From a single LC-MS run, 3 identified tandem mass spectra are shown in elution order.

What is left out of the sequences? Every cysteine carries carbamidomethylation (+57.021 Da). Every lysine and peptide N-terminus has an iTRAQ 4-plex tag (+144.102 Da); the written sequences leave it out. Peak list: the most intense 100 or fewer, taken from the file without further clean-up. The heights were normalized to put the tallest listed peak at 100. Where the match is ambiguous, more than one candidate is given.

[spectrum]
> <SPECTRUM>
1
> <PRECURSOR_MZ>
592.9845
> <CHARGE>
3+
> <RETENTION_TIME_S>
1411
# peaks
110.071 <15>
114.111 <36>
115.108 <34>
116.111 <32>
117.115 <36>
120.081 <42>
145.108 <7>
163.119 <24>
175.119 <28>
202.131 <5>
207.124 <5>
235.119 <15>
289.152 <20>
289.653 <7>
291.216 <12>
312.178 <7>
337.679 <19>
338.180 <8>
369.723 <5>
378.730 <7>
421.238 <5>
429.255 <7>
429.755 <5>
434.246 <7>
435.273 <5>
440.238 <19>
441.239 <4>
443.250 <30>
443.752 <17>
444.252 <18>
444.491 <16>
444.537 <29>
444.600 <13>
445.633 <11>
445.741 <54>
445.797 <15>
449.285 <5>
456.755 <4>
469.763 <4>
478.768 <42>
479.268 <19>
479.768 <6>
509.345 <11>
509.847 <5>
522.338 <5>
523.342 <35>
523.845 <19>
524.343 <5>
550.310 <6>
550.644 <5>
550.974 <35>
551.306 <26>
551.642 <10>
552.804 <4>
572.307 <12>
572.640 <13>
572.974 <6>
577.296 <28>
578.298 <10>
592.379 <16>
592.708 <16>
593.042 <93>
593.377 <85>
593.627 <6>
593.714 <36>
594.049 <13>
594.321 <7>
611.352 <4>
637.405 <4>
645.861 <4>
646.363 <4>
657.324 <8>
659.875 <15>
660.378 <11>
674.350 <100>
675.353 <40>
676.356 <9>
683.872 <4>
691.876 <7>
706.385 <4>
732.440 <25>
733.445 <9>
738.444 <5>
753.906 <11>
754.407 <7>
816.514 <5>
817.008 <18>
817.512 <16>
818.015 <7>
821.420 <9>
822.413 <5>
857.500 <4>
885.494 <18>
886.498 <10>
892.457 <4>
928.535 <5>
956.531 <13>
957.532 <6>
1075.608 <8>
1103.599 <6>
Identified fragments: 175.12 [y1 +R], 312.18 [y2 +H], 440.24 [y3 +Q], 577.30 [y4 +H], 289.15 [y4^2+], 674.35 [y5 +P], 337.68 [y5^2+], 821.42 [y6 +F], 892.46 [y7 +A], 378.73 [b6^2+], 885.49 [b7 +E], 443.25 [b7^2+], 956.53 [b8 +A], 478.77 [b8^2+], 1103.60 [b9 +F], 657.32 [y5-NH3], 738.44 [b6-H2O], 369.72 [b6-H2O^2+], 434.25 [b7-H2O^2+], 469.76 [b8-H2O^2+], 857.50 [a7], 928.54 [a8], 1075.61 [a9], 207.12 [internal PH-CO], 235.12 [internal PH], 110.07 [H immonium], 120.08 [F immonium], 145.11 [intact tag], 114.11 [reporter], 115.11 [reporter], 116.11 [reporter], 117.12 [reporter], 289.65 [y4^2+ isotope], 338.18 [y5^2+ isotope], 441.24 [y3 isotope], 443.75 [b7^2+ isotope], 444.25 [b7^2+ 2nd isotope], 479.27 [b8^2+ isotope], 479.77 [b8^2+ 2nd isotope], 578.30 [y4 isotope], 675.35 [y5 isotope], 676.36 [y5 2nd isotope], 822.41 [y6 isotope], 886.50 [b7 isotope], 957.53 [b8 isotope]
Proposed peptide: RIPGSTEAFPHQHR, probability 0.99
Theoretical neutral mass: 1775.9301 Da
Backbone bonds with an ion: 8 of 13
Protein: Paired amphipathic helix protein Sin3a (SIN3A, Q96ST3)
Organism: Homo sapiens

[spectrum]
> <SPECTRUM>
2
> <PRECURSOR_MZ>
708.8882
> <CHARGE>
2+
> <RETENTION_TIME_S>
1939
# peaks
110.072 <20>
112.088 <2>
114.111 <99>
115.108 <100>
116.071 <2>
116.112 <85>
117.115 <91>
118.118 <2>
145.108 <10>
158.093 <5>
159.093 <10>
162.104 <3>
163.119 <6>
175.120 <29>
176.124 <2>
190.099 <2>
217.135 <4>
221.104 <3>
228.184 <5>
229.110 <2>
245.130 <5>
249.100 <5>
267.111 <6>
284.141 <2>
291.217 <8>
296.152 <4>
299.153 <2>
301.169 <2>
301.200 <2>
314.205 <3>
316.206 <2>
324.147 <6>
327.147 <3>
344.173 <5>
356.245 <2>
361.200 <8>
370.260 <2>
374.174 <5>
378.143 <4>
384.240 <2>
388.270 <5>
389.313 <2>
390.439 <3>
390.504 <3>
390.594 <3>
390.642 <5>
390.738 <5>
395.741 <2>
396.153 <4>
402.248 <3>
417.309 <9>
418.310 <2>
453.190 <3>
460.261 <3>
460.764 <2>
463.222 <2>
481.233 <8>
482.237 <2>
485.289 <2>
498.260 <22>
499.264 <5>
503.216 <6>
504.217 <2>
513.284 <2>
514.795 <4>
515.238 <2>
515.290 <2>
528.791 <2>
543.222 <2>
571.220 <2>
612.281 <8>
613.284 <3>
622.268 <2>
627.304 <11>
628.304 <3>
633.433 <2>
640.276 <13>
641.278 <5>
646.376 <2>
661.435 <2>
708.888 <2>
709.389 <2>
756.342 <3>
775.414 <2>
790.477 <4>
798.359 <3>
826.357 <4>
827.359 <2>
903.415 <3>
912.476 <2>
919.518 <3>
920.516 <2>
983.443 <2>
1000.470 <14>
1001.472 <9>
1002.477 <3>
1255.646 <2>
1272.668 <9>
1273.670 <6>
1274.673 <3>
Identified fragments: 175.12 [y1 +R], 361.20 [y2 +W], 498.26 [y3 +H], 627.30 [y4 +E], 756.34 [y5 +E], 903.42 [y6 +F], 1000.47 [y7 +P], 417.31 [b1 +K], 661.44 [b3 +PF], 790.48 [b4 +E], 395.74 [b4^2+], 919.52 [b5 +E], 460.26 [b5^2+], 528.79 [b6^2+ +H], 158.09 [y1-NH3], 344.17 [y2-NH3], 481.23 [y3-NH3], 983.44 [y7-NH3], 389.31 [a1], 633.43 [a3], 708.89 [precursor^2+], 217.14 [internal PF-CO], 245.13 [internal PF], 249.10 [internal EH-H2O], 267.11 [internal EH], 296.15 [internal HW-CO], 324.15 [internal HW], 374.17 [internal PFE], 378.14 [internal EEH-H2O], 396.15 [internal EEH], 453.19 [internal EHW], 503.22 [internal PFEE], 543.22 [internal FEEH], 640.28 [internal PFEEH], 826.36 [internal PFEEHW], 110.07 [H immonium], 112.09 [R-NH3 immonium], 159.09 [W immonium], 145.11 [intact tag], 114.11 [reporter], 115.11 [reporter], 116.11 [reporter], 117.12 [reporter], 118.12 [reporter isotope], 176.12 [y1 isotope], 418.31 [b1 isotope], 460.76 [b5^2+ isotope], 482.24 [y3-NH3 isotope], 499.26 [y3 isotope], 504.22 [internal PFEE isotope], 628.30 [y4 isotope], 641.28 [internal PFEEH isotope], 709.39 [precursor^2+ isotope], 827.36 [internal PFEEHW isotope], 920.52 [b5 isotope], 1001.47 [y7 isotope], 1002.48 [y7 2nd isotope]
Proposed peptide: KPFEEHWR, probability 0.99
Theoretical neutral mass: 1415.7554 Da
Backbone bonds with an ion: 7 of 7
Protein: Succinate dehydrogenase [ubiquinone] flavoprotein subunit, mitochondrial (SDHA, P31040)
Organism: Homo sapiens

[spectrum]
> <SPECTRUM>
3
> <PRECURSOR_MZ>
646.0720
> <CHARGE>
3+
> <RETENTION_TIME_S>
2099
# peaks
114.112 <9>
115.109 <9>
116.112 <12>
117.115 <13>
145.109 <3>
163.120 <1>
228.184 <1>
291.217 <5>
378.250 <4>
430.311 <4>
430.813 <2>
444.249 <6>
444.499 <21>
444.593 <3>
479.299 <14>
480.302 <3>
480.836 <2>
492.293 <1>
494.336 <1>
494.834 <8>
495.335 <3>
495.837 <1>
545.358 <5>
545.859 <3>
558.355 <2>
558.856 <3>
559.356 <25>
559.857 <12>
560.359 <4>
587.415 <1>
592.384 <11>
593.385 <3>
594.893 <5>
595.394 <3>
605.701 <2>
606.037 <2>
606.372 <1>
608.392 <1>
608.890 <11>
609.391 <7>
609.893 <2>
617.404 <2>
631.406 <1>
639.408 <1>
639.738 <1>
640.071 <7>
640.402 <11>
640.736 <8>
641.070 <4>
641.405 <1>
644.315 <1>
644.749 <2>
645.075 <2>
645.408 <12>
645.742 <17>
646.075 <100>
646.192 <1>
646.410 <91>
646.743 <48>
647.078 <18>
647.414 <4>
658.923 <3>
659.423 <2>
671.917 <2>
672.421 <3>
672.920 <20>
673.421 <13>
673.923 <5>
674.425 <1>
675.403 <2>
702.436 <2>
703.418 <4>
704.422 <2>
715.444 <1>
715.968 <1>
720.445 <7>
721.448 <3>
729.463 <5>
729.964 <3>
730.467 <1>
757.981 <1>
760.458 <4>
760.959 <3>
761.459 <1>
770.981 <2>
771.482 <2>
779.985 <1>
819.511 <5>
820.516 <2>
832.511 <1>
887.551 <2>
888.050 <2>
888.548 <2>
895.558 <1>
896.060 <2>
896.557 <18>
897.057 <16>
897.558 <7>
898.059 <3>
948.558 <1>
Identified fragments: 291.22 [y1 +K], 378.25 [y2 +S], 479.30 [y3 +T], 592.38 [y4 +L], 720.45 [y5 +Q], 819.51 [y6 +V], 948.56 [y7 +E], 675.40 [y9^2+ +KE], 760.46 [y11^2+ +GI], 587.42 [b3 +KGI], 430.31 [b4^2+ +K], 494.83 [b5^2+ +E], 559.36 [b6^2+ +E], 608.89 [b7^2+ +V], 672.92 [b8^2+ +Q], 729.46 [b9^2+ +L], 779.99 [b10^2+ +T], 702.44 [y5-H2O], 703.42 [y5-NH3], 770.98 [b10-H2O^2+], 640.07 [precursor-H2O^3+], 640.40 [precursor-NH3^3+], 646.08 [precursor^3+], 145.11 [intact tag], 114.11 [reporter], 115.11 [reporter], 116.11 [reporter], 117.12 [reporter], 430.81 [b4^2+ isotope], 480.30 [y3 isotope], 495.34 [b5^2+ isotope], 495.84 [b5^2+ 2nd isotope], 559.86 [b6^2+ isotope], 560.36 [b6^2+ 2nd isotope], 593.39 [y4 isotope], 609.39 [b7^2+ isotope], 609.89 [b7^2+ 2nd isotope], 640.74 [precursor-NH3^3+ isotope], 641.07 [precursor-NH3^3+ 2nd isotope], 641.41 [precursor-NH3^3+ 3rd isotope], 646.41 [precursor^3+ isotope], 646.74 [precursor^3+ 2nd isotope], 647.08 [precursor^3+ 3rd isotope], 673.42 [b8^2+ isotope], 673.92 [b8^2+ 2nd isotope], 674.43 [b8^2+ 3rd isotope], 704.42 [y5-NH3 isotope], 721.45 [y5 isotope], 729.96 [b9^2+ isotope], 730.47 [b9^2+ 2nd isotope], 760.96 [y11^2+ isotope], 761.46 [y11^2+ 2nd isotope], 771.48 [b10-H2O^2+ isotope], 820.52 [y6 isotope]
Proposed peptide: KGIKEEVQLTSK, probability 0.99
Theoretical neutral mass: 1935.1852 Da
Backbone bonds with an ion: 10 of 11
Protein: Stalled ribosome sensor GCN1 (GCN1, Q92616)
Organism: Homo sapiens

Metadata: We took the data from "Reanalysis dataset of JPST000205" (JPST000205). Sampled organism(s): Homo sapiens. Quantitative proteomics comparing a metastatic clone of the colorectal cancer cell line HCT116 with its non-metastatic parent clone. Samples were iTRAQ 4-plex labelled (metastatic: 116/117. Recorded for this sample: strain: HCT116; material: cells; health: colorectal cancer; itraq mix: metastatic clone (116, 117) vs non-metastatic parent clone (114, 115). Protease used: trypsin. Mass spectrometer used: LTQ Orbitrap Velos.